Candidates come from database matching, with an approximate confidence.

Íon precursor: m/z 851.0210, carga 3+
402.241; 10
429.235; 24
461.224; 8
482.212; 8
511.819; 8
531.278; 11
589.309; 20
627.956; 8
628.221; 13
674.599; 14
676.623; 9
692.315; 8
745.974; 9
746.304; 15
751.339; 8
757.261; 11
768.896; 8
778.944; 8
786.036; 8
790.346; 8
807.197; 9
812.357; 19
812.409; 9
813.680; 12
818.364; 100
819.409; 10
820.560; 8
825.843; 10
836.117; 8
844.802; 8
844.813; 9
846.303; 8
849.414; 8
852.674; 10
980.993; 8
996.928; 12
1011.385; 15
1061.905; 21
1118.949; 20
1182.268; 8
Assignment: DSLITPHVSRS[Phospho]ST[Phospho]PRES[Phospho]PC[Carbamidomethyl]GK (confidence 0.20); or DSLITPHVS[Phospho]RSST[Phospho]PRES[Phospho]PC[Carbamidomethyl]GK (confidence 0.15); or DSLITPHVSRSS[Phospho]T[Phospho]PRES[Phospho]PC[Carbamidomethyl]GK (confidence 0.15); or DSLITPHVSRS[Phospho]S[Phospho]TPRES[Phospho]PC[Carbamidomethyl]GK (confidence 0.10)
Neutral mass: 2550.041 Da
Ion assignments (top candidate): 429.235 [b4], 461.224 [y4], 628.221 [y5], 745.974 [y18+++], 746.304 [y18+++ 13C], 757.261 [y6], 818.364 [parent-H3PO4+++], 844.802 [y13++], 996.928 [b17-H3PO4++], 1011.385 [y16++], 1061.905 [y17++]

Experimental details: The sample was taken from Homo sapiens. Sample details: strain: HEK293T; material: cell lysate; extract: TiO2 phosphopeptide enrichment; genotype: GFP only (control). Digestion of the proteins employed trypsin.